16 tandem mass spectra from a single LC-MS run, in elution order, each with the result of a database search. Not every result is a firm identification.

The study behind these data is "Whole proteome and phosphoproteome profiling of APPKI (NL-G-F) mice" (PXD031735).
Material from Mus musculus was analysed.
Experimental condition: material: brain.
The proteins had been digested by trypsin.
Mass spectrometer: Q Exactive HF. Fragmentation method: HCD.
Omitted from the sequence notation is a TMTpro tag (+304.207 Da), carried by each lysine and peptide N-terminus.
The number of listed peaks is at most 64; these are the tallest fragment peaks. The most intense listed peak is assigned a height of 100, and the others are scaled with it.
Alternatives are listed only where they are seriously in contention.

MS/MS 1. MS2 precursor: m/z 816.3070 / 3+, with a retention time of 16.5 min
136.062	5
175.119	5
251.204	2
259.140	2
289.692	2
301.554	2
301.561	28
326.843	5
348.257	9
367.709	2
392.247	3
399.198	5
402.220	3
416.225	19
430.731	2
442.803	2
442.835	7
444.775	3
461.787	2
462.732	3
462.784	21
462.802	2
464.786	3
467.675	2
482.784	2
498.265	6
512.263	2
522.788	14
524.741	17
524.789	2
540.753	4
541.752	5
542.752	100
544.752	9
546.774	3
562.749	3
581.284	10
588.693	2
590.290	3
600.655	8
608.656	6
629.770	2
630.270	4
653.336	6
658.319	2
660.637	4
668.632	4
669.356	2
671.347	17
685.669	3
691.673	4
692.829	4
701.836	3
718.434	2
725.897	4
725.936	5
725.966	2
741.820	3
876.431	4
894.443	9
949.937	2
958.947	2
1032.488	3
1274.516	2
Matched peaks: y1 (175.119); y4 (416.225); y5^2 (259.140); y7 (671.347); b1 (392.247); b4^2 (367.709); y4-17 (399.198); y7-18 (653.336); y10-98 (894.443); b5-98^2 (402.220); b6-98^2 (430.731); b7-98^2 (512.263)
Proposed peptides:
- SGERS(ph)GYS(ph)S(ph)PGS(ph)PGTPGSR - likely, 75%
- SGERS(ph)GY(ph)SS(ph)PGS(ph)PGTPGSR - unlikely, 10%
The site of the modification is ambiguous.

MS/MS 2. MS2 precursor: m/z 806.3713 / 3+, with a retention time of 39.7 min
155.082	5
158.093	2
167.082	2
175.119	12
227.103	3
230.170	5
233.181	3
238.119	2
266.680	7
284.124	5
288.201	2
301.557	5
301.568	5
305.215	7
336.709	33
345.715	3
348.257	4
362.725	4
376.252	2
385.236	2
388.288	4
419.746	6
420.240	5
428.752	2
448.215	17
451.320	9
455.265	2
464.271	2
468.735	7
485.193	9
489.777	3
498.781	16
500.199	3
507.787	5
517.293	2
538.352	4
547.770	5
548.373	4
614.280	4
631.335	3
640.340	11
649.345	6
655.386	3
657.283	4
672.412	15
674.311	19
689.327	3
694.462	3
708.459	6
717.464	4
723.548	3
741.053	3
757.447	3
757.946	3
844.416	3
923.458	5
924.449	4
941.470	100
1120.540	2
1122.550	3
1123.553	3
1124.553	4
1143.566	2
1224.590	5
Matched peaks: y1 (175.119); y4 (448.215); y6 (674.311); y8 (844.416); y9 (941.470); y12 (1224.590); b1 (376.252); b2^2 (266.680); y1-17 (158.093); y6-17 (657.283); y9-18 (923.458); y9-17 (924.449); b4-98 (672.412); b4-98^2 (336.709); b5-98^2 (385.236); b6-98^2 (428.752); b6-18^2 (468.735); b7-98^2 (464.271); b8-98^2 (547.770); b11-98^2 (689.327); a1 (348.257); int PG (155.082); int PE (227.103); int PAD (284.124); int PEGSE (500.199); whole tag (305.215)
Proposed peptides:
- ARAS(ph)PSAS(ph)PADPGLPEGSER at M+1 - probable, 95%
Backbone bonds with an ion: 8 of 19

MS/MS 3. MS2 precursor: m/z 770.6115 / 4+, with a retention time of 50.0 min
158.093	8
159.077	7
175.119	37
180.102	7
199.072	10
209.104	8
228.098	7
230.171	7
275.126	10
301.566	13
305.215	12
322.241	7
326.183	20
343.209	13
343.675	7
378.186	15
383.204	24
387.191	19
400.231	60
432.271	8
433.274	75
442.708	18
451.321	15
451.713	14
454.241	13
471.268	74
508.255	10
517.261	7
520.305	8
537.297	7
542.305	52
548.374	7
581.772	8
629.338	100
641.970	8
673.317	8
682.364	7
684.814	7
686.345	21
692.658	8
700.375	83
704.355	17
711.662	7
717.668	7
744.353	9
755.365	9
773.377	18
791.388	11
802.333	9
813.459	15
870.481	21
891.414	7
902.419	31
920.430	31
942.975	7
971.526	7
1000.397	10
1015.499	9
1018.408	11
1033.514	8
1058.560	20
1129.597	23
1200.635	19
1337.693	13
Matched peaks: y1 (175.119); y3 (343.209); y4 (400.231); y5 (471.268); y6 (542.305); y7 (629.338); y8 (700.375); y9 (813.459); y10 (870.481); y11 (971.526); y12 (1058.560); y13 (1129.597); y14 (1200.635); y15 (1337.693); b1 (433.274); b2 (520.305); b4 (802.333); b6 (1018.408); y1-17 (158.093); y3-17 (326.183); y4-17 (383.204); y5-17 (454.241); y8-18 (682.364); b4-98 (704.355); b5-98 (791.388); b6-98 (920.430); b6-18 (1000.397); b7-98 (1033.514); b13-98^2 (891.414); int AS (159.077); int HA (209.104); int HH (275.126); whole tag (305.215)
Proposed peptides:
- QSS(ph)DSELM(ox)AQQHHAASTGLASAAGPAR - probable, 90%
- QS(ph)SDSELM(ox)AQQHHAASTGLASAAGPAR - unlikely, 5%
The site of the modification is ambiguous.
Precursor error: +0.6 ppm
Backbone bonds with an ion: 18 of 26

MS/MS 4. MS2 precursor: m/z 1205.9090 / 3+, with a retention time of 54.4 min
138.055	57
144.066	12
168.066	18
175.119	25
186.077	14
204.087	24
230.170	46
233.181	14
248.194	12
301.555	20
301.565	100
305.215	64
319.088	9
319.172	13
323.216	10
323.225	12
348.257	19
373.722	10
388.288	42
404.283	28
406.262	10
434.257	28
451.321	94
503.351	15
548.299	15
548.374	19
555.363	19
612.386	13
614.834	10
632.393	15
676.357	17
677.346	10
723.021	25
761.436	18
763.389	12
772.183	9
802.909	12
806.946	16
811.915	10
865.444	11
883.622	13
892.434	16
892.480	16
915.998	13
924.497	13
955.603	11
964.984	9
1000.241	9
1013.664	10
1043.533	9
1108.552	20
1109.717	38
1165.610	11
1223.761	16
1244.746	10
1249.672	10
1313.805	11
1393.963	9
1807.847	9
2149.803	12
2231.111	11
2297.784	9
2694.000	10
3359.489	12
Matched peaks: y1 (451.321); y2 (883.622); y4 (1109.717); y4^2 (555.363); y5 (1223.761); y5^2 (612.386); b1 (434.257); b2 (548.299); b3 (676.357); b4 (763.389); b5 (892.434); b11 (1807.847); b10-98^2 (811.915); a1 (406.262); whole tag (305.215)
Proposed peptides:
- ENQSEGKGS(ph)DSDS(ph)EGDNPEKK at M+2 - possible, 50%
- ENQSEGKGS(ph)DS(ph)DSEGDNPEKK at M+2 - possible, 40%
The site of the modification is ambiguous.

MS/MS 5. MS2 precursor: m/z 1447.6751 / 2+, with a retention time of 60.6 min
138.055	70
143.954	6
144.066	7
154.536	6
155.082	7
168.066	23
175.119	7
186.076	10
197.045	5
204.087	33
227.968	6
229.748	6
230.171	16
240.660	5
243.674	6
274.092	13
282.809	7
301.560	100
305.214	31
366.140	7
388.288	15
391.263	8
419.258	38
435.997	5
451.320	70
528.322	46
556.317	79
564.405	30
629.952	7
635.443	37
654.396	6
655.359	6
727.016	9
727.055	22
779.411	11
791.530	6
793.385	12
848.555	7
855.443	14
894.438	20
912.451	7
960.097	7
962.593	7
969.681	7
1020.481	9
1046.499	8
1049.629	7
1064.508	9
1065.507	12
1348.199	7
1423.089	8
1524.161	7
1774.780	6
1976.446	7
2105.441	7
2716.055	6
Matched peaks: y1 (451.320); y2 (564.405); y3 (635.443); y5 (791.530); y6 (848.555); y8 (962.593); y9 (1049.629); b1 (419.258); b2 (556.317); b6 (912.451); b5-18 (779.411); b6-18 (894.438); a1 (391.263); a2 (528.322); whole tag (305.214)
Proposed peptides:
- NHPGSDTS(ph)PEAEAS(ph)SGGGGVALK at M+1 - possible, 40%
- NHPGSDT(ph)SPEAEAS(ph)SGGGGVALK at M+1 - unlikely, 25%
- NHPGSDT(ph)S(ph)PEAEASSGGGGVALK at M+1 - unlikely, 15%
The site of the modification is ambiguous.

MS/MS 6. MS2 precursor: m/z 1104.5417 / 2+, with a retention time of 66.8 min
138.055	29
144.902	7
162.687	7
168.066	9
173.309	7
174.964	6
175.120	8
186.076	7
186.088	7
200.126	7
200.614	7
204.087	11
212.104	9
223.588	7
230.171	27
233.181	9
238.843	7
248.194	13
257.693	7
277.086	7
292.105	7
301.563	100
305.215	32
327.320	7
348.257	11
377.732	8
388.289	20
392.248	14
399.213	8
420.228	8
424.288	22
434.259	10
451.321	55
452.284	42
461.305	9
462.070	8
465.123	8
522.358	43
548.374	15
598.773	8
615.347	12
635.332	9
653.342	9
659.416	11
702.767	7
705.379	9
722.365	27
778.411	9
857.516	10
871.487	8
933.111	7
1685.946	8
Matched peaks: y1 (451.321); y2 (522.358); y3 (659.416); y5 (857.516); b1 (452.284); b2 (615.347); b3 (778.411); a1 (424.288); whole tag (305.215)
Proposed peptides:
- FYYS(ph)SGSSSPTHAK at M+1 - unlikely, 25%
- FYYSSGSSS(ph)PTHAK at M+1 - unlikely, 25%
- FYYSS(ph)GSSSPTHAK at M+1 - unlikely, 15%
- FYYSSGSS(ph)SPTHAK at M+1 - unlikely, 10%
The site of the modification is ambiguous.

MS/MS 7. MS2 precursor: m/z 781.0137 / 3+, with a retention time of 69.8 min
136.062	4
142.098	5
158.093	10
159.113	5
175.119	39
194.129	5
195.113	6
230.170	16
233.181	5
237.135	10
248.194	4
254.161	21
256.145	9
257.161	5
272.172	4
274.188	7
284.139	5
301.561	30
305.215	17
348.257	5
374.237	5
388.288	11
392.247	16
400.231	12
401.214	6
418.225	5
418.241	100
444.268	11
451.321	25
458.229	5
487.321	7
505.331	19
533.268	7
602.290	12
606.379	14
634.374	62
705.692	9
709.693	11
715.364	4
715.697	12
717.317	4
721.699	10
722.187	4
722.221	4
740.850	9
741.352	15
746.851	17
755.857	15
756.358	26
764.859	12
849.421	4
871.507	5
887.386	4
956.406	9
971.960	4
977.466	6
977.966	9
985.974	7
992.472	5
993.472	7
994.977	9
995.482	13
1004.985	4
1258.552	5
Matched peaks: y1 (175.119); y2 (274.188); y4 (418.241); y5 (533.268); b1 (392.247); b2 (505.331); b3 (634.374); b5^2 (444.268); y1-17 (158.093); y2-17 (257.161); y4-18 (400.231); y4-17 (401.214); y6-98 (602.290); y7-98 (717.317); b2-18 (487.321); a3 (606.379); int PR (254.161); int PW-28 (256.145); int PW (284.139); whole tag (305.215)
Proposed peptides:
- SLEPRPWS(ph)STDS(ph)DGSVR at M+1 - unlikely, 30%
- SLEPRPWSS(ph)TDS(ph)DGSVR at M+1 - unlikely, 30%
- SLEPRPWSST(ph)DS(ph)DGSVR at M+1 - unlikely, 30%
The site of the modification is ambiguous.

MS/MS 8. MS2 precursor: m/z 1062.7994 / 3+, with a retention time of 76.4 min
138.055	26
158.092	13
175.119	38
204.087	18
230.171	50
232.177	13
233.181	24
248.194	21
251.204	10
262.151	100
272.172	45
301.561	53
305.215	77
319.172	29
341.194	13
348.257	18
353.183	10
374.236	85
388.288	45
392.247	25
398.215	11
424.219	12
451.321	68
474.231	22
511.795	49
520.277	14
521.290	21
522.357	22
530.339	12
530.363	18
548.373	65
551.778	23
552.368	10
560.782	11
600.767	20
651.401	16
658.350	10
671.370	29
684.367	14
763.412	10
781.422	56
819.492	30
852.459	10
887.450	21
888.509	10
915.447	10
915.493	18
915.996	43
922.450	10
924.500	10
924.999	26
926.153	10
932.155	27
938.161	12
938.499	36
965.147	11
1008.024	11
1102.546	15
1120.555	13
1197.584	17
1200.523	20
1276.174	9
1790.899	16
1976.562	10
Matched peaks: y1 (175.119); y2 (262.151); y4 (474.231); y6 (684.367); y7 (781.422); y8 (852.459); y12 (1197.584); y19 (1790.899); y1-17 (158.092); y7-18 (763.412); y19-17^2 (887.450); b2-98 (530.339); int PPSA (353.183); int PPSAA (424.219); int PPIPD (520.277); whole tag (305.215)
Proposed peptides:
- S(ph)RS(ph)RS(ph)PT(ph)PPSAAGLGSNSAPPIPDSR - possible, 55%
- SRS(ph)RS(ph)PT(ph)PPS(ph)AAGLGSNSAPPIPDSR - unlikely, 10%
The site of the modification is ambiguous.

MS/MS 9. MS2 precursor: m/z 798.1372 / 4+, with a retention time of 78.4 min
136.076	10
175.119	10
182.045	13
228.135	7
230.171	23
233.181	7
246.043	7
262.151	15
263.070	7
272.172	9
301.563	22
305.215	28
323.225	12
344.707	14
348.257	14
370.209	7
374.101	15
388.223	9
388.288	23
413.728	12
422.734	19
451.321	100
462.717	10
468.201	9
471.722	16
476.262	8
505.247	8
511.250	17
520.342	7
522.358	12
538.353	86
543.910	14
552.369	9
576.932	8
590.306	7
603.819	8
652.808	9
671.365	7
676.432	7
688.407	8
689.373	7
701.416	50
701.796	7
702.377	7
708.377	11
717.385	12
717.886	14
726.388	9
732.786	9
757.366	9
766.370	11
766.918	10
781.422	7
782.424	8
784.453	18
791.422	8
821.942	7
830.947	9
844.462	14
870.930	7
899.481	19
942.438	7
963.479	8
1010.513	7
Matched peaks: y1 (451.321); y2 (538.353); y3 (701.416); y5 (963.479); b9^2 (701.796); b9^3 (468.201); b11^3 (543.910); b12^3 (576.932); y2-18 (520.342); y4-64 (784.453); y5-64 (899.481); b4-98 (688.407); b4-98^2 (344.707); b5-98^2 (388.223); b6-98 (942.438); b6-98^2 (471.722); b9-98^2 (652.808); b11-98^2 (766.370); a1 (348.257); int LN (228.135); int DM(ox) (263.070); int QQL (370.209); int PQHL (476.262); int PQHLN (590.306); int PQHLNV (689.373); imm Y (136.076); whole tag (305.215)
Proposed peptides:
- ARSS(ph)SS(ph)PQHLNVQQLQDM(ox)YSK at M+1 - likely, 65%
- ARS(ph)SSS(ph)PQHLNVQQLQDM(ox)YSK at M+1 - unlikely, 25%
The site of the modification is ambiguous.

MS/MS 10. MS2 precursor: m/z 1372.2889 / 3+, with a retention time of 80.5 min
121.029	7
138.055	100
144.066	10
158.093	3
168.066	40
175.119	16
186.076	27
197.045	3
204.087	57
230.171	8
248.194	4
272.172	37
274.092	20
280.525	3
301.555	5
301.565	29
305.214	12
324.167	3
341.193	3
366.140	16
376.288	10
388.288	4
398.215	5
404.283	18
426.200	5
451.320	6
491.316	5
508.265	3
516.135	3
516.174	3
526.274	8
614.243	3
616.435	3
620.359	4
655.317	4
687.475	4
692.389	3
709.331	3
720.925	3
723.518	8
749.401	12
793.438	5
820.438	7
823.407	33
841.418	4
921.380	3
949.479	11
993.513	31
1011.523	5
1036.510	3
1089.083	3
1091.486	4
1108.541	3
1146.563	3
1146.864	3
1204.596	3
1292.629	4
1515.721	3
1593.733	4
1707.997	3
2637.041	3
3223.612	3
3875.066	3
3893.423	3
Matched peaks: y1 (175.119); y2 (272.172); y8 (921.380); y10 (1091.486); b1 (404.283); b2 (491.316); b3 (620.359); b4 (749.401); b5 (820.438); b6 (949.479); b7 (1036.510); b9 (1292.629); b11 (1593.733); y1-17 (158.093); y3-98 (341.193); y4-98 (398.215); y5-98 (526.274); y6-98 (655.317); y8-98 (823.407); y10-98 (993.513); b8-18 (1146.563); a1 (376.288); int PAEQ (426.200); int SKGD (692.389); whole tag (305.214)
Proposed peptides:
- VSEEAESQQWDTSKGDQVS(ph)QNGLPAEQGS(ph)PR at M+2 - possible, 45%
- VSEEAESQQWDTS(ph)KGDQVSQNGLPAEQGS(ph)PR at M+2 - unlikely, 25%
- VSEEAESQQWDT(ph)SKGDQVSQNGLPAEQGS(ph)PR at M+2 - unlikely, 20%
The site of the modification is ambiguous.

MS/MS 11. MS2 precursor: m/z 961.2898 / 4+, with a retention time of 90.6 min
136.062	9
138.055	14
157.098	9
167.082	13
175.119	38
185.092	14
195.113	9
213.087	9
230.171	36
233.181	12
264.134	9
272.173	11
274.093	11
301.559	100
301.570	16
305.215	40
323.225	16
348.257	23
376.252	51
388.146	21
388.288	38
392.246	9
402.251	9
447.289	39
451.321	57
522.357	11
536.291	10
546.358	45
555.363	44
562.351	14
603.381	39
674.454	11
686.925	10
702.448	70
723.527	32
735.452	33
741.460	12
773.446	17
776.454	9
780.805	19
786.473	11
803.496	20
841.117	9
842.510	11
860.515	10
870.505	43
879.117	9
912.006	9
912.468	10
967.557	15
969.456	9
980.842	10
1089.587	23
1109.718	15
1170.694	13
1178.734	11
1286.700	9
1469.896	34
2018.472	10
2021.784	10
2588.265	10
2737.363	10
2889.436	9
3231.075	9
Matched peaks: y1 (451.321); y4 (1109.718); y4^2 (555.363); b1 (376.252); b2 (447.289); b3 (546.358); b4 (603.381); b5 (702.448); b6 (803.496); b7 (860.515); b9 (1089.587); y5-98 (1178.734); y7-98^2 (686.925); y8-98 (1469.896); y8-98^2 (735.452); b7-18 (842.510); b11-17 (1286.700); a1 (348.257); a5 (674.454); int VG (157.098); int PP (195.113); int TGND (388.146); int KE (562.351); int PPNK (741.460); int PNKE (773.446); int PPNKE (870.505); int PPNKEP (967.557); whole tag (305.215)
Proposed peptides:
- AAVGVTGNDITTPPNKEPPPS(ph)PEKK at M+1 - confident, 99%
Backbone bonds with an ion: 10 of 24

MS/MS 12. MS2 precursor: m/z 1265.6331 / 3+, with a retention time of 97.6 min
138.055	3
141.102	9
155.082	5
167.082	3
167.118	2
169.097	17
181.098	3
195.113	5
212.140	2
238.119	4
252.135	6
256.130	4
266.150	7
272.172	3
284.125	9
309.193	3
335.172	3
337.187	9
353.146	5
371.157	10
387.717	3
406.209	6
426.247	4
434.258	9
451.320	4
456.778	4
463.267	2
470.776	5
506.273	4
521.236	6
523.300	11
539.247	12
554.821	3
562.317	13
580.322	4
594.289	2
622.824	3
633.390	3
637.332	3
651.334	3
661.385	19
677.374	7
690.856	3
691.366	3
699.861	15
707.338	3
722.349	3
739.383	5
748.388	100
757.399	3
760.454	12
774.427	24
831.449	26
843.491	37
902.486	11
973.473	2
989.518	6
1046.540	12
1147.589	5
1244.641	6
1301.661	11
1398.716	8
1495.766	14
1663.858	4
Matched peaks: y2 (272.172); y4 (426.247); y5 (523.300); y6 (580.322); y7 (677.374); y8 (774.427); y8^2 (387.717); y9 (831.449); y10 (902.486); y11 (989.518); y12 (1046.540); y13 (1147.589); y14 (1244.641); y14^2 (622.824); y15 (1301.661); y15^2 (651.334); y16 (1398.716); y16^2 (699.861); y17 (1495.766); y17^2 (748.388); y19 (1663.858); b1 (434.258); b2 (562.317); b3 (661.385); b4 (760.454); y5-17 (506.273); y8-17 (757.399); y16-18^2 (690.856); y17-18^2 (739.383); b5-98 (843.491); a3 (633.390); int PA-28 (141.102); int PG (155.082); int PP-28 (167.118); int PA (169.097); int PP (195.113); int SPA-18 (238.119); int PPG (252.135); int SPA (256.130); int PPA (266.150); int PAD (284.125); int PPAA (337.187); int PADS (371.157); int PGPPG (406.209); int PPAASD (539.247)
Proposed peptides:
- EQVVT(ph)PPAASDIPADSPAPAPPGPTGSAGPPGPPGPR at M+1 - confident, 99%
Backbone bonds with an ion: 20 of 36

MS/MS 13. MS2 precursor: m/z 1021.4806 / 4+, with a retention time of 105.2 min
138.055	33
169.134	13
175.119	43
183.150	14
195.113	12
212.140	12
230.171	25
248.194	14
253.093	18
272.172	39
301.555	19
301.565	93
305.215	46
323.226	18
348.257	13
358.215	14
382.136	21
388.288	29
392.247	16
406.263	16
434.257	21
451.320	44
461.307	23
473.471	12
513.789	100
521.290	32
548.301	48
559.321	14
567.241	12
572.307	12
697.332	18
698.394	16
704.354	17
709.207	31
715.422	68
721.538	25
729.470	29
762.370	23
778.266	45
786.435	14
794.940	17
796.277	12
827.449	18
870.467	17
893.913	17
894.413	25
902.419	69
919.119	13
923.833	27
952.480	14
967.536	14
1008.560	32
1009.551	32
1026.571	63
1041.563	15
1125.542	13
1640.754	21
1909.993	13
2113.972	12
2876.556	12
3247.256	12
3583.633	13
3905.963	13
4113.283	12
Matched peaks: y1 (175.119); y2 (272.172); y6 (715.422); y6^2 (358.215); y9 (1026.571); y9^2 (513.789); y12^2 (704.354); b1 (392.247); y6-17 (698.394); y9-18 (1008.560); y9-17 (1009.551); y16-98^2 (902.419); b3-98 (548.301); b9-98^2 (794.940); b14-98^2 (1041.563); int DEH (382.136); whole tag (305.215)
Proposed peptides:
- SSS(ph)PTSHWKPLAPDPS(ph)DDEHDPVDSISRPR at M+2 - likely, 65%
- SS(ph)SPTSHWKPLAPDPS(ph)DDEHDPVDSISRPR at M+2 - unlikely, 20%
The site of the modification is ambiguous.

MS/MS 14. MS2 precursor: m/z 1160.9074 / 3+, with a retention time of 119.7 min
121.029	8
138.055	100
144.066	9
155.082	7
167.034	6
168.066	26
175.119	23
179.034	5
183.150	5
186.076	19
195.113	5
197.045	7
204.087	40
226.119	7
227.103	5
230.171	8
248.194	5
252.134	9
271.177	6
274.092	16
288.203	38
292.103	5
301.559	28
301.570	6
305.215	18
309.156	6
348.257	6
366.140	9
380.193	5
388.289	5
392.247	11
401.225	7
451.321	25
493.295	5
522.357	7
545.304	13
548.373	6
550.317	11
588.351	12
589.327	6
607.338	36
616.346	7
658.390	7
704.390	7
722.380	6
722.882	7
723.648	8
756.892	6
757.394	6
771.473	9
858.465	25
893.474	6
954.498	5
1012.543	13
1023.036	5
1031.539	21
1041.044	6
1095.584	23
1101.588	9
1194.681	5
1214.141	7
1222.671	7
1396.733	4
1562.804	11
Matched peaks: y1 (175.119); y2 (288.203); y5 (545.304); y6 (658.390); y7 (771.473); b1 (392.247); b2 (493.295); b3 (550.317); b4 (607.338); b5 (704.390); b7 (858.465); b9 (1012.543); b11 (1222.671); y2-17 (271.177); y14-98^2 (722.380); b4-18 (589.327); a11 (1194.681); int GPP (252.134); int GGPP (309.156); int PGPQ (380.193); whole tag (305.215); y14-98^2 isotope (722.882)
Proposed peptides:
- STGGPPGPGPLPGPQGLS(ph)S(ph)SSGSRELLGAELR at M+1 - unlikely, 20%
- STGGPPGPGPLPGPQGLS(ph)SS(ph)SGSRELLGAELR at M+1 - unlikely, 20%
- STGGPPGPGPLPGPQGLS(ph)SSSGS(ph)RELLGAELR at M+1 - unlikely, 15%
- STGGPPGPGPLPGPQGLS(ph)SSS(ph)GSRELLGAELR at M+1 - unlikely, 15%
The site of the modification is ambiguous.

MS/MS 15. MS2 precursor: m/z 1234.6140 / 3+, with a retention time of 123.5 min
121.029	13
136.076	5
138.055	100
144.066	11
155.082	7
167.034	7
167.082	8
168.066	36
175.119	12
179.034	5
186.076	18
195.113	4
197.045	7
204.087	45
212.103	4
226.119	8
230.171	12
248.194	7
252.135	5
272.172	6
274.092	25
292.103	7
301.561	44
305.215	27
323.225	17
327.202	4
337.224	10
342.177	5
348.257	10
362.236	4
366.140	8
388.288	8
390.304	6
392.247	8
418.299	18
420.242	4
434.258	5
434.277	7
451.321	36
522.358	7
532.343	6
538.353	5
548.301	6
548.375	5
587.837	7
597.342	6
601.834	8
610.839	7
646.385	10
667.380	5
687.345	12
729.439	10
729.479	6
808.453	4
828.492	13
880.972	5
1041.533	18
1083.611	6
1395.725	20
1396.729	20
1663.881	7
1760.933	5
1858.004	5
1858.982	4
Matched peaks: y1 (175.119); y5^2 (252.135); y7 (687.345); y11 (1041.533); y15 (1395.725); b1 (418.299); b2 (532.343); b3 (646.385); y3-17 (342.177); b5-98 (828.492); b8-98 (1083.611); b9-98^2 (610.839); b10-98^2 (667.380); a1 (390.304); whole tag (305.215); y15 isotope (1396.729)
Proposed peptides:
- LNNLS(ph)PASHLASSS(ph)PPPGLPSGLPSGLPSGSPSR at M+2 - possible, 50%
- LNNLS(ph)PASHLASS(ph)SPPPGLPSGLPSGLPSGSPSR at M+2 - unlikely, 15%
- LNNLS(ph)PASHLAS(ph)SSPPPGLPSGLPSGLPSGSPSR at M+2 - unlikely, 15%
The site of the modification is ambiguous.

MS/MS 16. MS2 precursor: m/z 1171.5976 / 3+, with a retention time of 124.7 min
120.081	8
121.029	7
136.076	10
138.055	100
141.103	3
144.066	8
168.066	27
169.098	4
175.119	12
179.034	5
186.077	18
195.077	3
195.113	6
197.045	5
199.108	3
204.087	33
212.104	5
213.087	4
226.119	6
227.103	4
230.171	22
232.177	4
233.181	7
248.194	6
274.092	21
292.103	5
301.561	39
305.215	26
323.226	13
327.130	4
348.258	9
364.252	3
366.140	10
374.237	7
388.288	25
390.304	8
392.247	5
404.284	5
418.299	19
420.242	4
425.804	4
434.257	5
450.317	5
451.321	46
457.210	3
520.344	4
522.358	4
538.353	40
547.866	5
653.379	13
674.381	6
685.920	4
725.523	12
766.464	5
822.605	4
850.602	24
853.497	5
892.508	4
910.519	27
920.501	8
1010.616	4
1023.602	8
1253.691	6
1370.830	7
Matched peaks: y1 (451.321); y2 (538.353); y3 (653.379); y4 (766.464); y5 (853.497); y6 (910.519); y7 (1023.602); y9 (1253.691); b1 (418.299); b2 (850.602); b2^2 (425.804); b4^2 (547.866); b6 (1370.830); b6^2 (685.920); y2-18 (520.344); y6-18 (892.508); a1 (390.304); a2 (822.605); imm F (120.081); whole tag (305.215)
Proposed peptides:
- LKPFFEGM(ox)S(ph)QSSSQTEIGSLN(deam)SK at M+1 - possible, 55%